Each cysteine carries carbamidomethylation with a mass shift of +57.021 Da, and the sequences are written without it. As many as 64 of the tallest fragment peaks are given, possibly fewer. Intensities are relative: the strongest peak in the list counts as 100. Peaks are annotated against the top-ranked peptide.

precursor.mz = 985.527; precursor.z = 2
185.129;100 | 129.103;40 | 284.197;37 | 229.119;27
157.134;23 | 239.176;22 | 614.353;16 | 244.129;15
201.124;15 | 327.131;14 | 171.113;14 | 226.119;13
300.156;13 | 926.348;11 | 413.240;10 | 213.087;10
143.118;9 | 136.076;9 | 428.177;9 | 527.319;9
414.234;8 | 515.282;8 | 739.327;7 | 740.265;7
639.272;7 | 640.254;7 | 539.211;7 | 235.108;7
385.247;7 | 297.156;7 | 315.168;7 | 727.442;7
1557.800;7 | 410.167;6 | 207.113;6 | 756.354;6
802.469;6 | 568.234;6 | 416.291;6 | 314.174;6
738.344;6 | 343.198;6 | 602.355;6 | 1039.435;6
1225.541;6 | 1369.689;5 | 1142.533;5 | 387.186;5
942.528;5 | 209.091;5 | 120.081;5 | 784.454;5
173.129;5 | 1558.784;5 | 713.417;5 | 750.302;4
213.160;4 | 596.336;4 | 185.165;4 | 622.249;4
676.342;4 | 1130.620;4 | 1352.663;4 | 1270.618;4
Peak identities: a2 at 157.134 | y2-H2O at 171.113 | b2 at 185.129 | b3 at 284.197 | int AVE at 300.156 | int ADK at 315.168 | int PDN at 327.131 | int DKV at 343.198 | a4 at 385.247 | int SLAD at 387.186 | b4 at 413.240 | int ADKV at 414.234 | y4 at 416.291 | int PDNT at 428.177 | y6 at 602.355 | y8-H2O at 784.454 | y8 at 802.469 | y16 at 1557.800
Putative peptide: IAVEPDNTGTAVSLADKVLG, 90%
Matched intensity: 43% | Bond coverage: 6 of 19 | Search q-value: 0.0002 | Protein: AhpC/TSA family protein (NCU06880, Q7S3H3) | Residues: 177-196 | Organism: Neurospora crassa | Order not shown by the fragments: I1-A2, P5-V12, S13-L14, A15-D16, K17-G20

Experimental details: The sample was sourced from Neurospora crassa. Recorded for this sample: strain: FGSC 2489; genotype: wild type; medium: Vogel's salts, pre-grown on 2% sucrose; treatment: D-galacturonic acid + L-rhamnose; dose: 1 mM each; time: 2 minute. The protease used was trypsin. Mass spectrometer: Q Exactive.